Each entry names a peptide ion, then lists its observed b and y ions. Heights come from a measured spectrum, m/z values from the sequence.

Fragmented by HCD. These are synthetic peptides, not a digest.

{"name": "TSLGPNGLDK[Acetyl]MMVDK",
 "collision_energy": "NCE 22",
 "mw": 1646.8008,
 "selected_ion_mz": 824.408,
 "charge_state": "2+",
 "ms2": [[147.113, 8, "y1"], [189.087, 3, "b2"], [262.140, 21, "y2"], [359.193, 14, "b4"], [361.208, 14, "y3"], [492.249, 12, "y4"], [570.288, 5, "b6"], [623.289, 5, "y5"], [627.310, 2, "b7"], [645.315, 48, "y11(2+)"], [673.826, 88, "y12(2+)"], [730.368, 100, "y13(2+)"], [773.884, 11, "y14(2+)"], [793.395, 10, "y6"], [855.421, 3, "b9"], [908.422, 19, "y7"], [1021.506, 7, "y8"], [1025.526, 2, "b10"], [1078.527, 19, "y9"], [1192.570, 3, "y10"], [1287.607, 2, "b12"], [1289.623, 28, "y11"], [1346.644, 28, "y12"], [1386.676, 7, "b13"], [1501.703, 2, "b14"]]}

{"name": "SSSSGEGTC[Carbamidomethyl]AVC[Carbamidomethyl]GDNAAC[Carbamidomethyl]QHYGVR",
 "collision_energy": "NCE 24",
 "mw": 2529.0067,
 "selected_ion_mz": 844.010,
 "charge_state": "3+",
 "ms2": [[175.071, 20, "b2"], [175.119, 5, "y1"], [262.103, 3, "b3"], [316.169, 1, "y5(2+)"], [331.209, 7, "y3"], [349.135, 3, "b4"], [406.157, 4, "b5"], [460.214, 3, "y7(2+)"], [494.272, 7, "y4"], [495.732, 4, "y8(2+)"], [531.251, 2, "y9(2+)"], [535.199, 11, "b6"], [588.272, 7, "y10(2+)"], [592.221, 4, "b7"], [631.331, 5, "y5"], [645.786, 2, "y11(2+)"], [674.297, 16, "y12(2+)"], [693.269, 4, "b8"], [754.312, 53, "y13(2+)"], [759.390, 3, "y6"], [803.846, 24, "y14(2+)"], [839.365, 28, "y15(2+)"], [853.299, 3, "b9"], [919.380, 46, "y16(2+)"], [924.336, 2, "b10"], [969.904, 27, "y17(2+)"], [990.457, 6, "y8"], [998.415, 100, "y18(2+)"], [1023.405, 4, "b11"], [1061.495, 2, "y9"], [1062.936, 26, "y19(2+)"], [1091.447, 49, "y20(2+)"], [1134.963, 26, "y21(2+)"], [1175.537, 4, "y10"], [1178.479, 19, "y22(2+)"], [1183.435, 2, "b12"], [1290.564, 1, "y11"], [1347.586, 2, "y12"], [1507.616, 4, "y13"]]}

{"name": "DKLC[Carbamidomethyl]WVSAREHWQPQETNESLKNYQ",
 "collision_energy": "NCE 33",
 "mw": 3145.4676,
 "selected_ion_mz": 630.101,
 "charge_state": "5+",
 "ms2": [[147.076, 100, "y1"], [244.129, 31, "b2"], [310.140, 13, "y2"], [333.184, 3, "y5(2+)"], [352.165, 1, "b5(2+)"], [357.213, 13, "b3"], [376.701, 1, "y6(2+)"], [424.183, 4, "y3"], [517.244, 6, "b4"], [523.586, 5, "b12(3+)"], [552.278, 29, "y4"], [566.272, 29, "b13(3+)"], [598.623, 5, "b14(3+)"], [613.288, 4, "y10(2+)"], [623.306, 3, "b10(2+)"], [641.309, 17, "b15(3+)"], [665.362, 20, "y5"], [684.323, 11, "b16(3+)"], [691.835, 23, "b11(2+)"], [703.323, 7, "b5"], [718.006, 6, "b17(3+)"], [752.394, 18, "y6"], [784.875, 21, "b12(2+)"], [799.034, 2, "b19(3+)"], [802.392, 4, "b6"], [848.904, 55, "b13(2+)"], [881.436, 4, "y7"], [897.431, 3, "b14(2+)"], [946.452, 2, "b23(3+)"], [961.460, 6, "b15(2+)"], [995.479, 3, "y8"], [1025.981, 5, "b16(2+)"], [1245.604, 2, "b10"]]}

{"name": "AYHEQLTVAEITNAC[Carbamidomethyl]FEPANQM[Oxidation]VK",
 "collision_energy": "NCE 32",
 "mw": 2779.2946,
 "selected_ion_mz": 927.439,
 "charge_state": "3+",
 "ms2": [[402.208, 11, "y7(2+)"], [571.777, 11, "b10(2+)"], [629.268, 22, "b5"], [635.318, 11, "y5"], [742.352, 22, "b6"], [771.383, 22, "b14(2+)"], [803.408, 100, "y7"], [843.400, 22, "b7"], [932.451, 22, "y8"], [942.468, 22, "b8"], [1013.505, 33, "b9"], [1079.519, 22, "y9"], [1142.548, 44, "b10"], [1239.550, 11, "y10"], [1255.632, 11, "b11"]]}

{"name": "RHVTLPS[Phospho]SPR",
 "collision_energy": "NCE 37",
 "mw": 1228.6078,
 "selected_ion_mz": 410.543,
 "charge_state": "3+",
 "ms2": [[147.587, 14, "b2(2+)"], [175.119, 70, "y1"], [197.121, 9, "b3(2+)"], [247.645, 26, "b4(2+)"], [272.172, 35, "y2"], [294.167, 100, "b2"], [312.131, 27, "y5(2+)"], [352.714, 43, "b6(2+)"], [359.204, 27, "y3"], [393.236, 33, "b3"], [494.283, 58, "b4"], [607.367, 12, "b5"]]}

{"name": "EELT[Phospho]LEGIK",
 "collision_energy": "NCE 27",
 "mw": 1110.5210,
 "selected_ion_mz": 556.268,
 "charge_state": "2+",
 "ms2": [[147.113, 62, "y1"], [259.092, 62, "b2"], [260.197, 10, "y2"], [317.218, 68, "y3"], [427.225, 33, "y7(2+)"], [446.261, 100, "y4"], [559.345, 61, "y5"], [740.359, 56, "y6"], [853.443, 48, "y7"], [982.486, 6, "y8"]]}

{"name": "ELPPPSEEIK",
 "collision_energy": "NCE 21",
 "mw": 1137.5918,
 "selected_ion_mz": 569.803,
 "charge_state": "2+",
 "ms2": [[243.134, 4, "b2"], [448.740, 100, "y8(2+)"], [702.367, 2, "y6"], [799.420, 6, "y7"], [896.472, 10, "y8"]]}

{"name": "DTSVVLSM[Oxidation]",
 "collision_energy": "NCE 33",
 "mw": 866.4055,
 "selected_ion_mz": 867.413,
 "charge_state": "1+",
 "ms2": [[166.053, 39, "y1"], [217.082, 13, "b2"], [253.085, 100, "y2"], [304.114, 20, "b3"], [366.169, 53, "y3"], [403.182, 57, "b4"], [465.238, 16, "y4"], [502.251, 37, "b5"]]}

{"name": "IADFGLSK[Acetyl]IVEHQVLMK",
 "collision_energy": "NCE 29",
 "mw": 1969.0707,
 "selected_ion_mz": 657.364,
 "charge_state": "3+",
 "ms2": [[147.113, 9, "y1"], [185.128, 33, "b2"], [278.153, 16, "y2"], [300.155, 25, "b3"], [391.237, 9, "y3"], [490.306, 3, "y4"], [504.245, 3, "b5"], [633.866, 4, "y10(2+)"], [677.382, 34, "y11(2+)"], [733.924, 13, "y12(2+)"], [755.423, 10, "y6"], [762.434, 56, "y13(2+)"], [790.428, 3, "b14(2+)"], [835.969, 39, "y14(2+)"], [884.466, 19, "y7"], [893.482, 100, "y15(2+)"], [929.001, 68, "y16(2+)"], [983.534, 18, "y8"], [1096.618, 15, "y9"], [1266.724, 8, "y10"], [1353.756, 9, "y11"]]}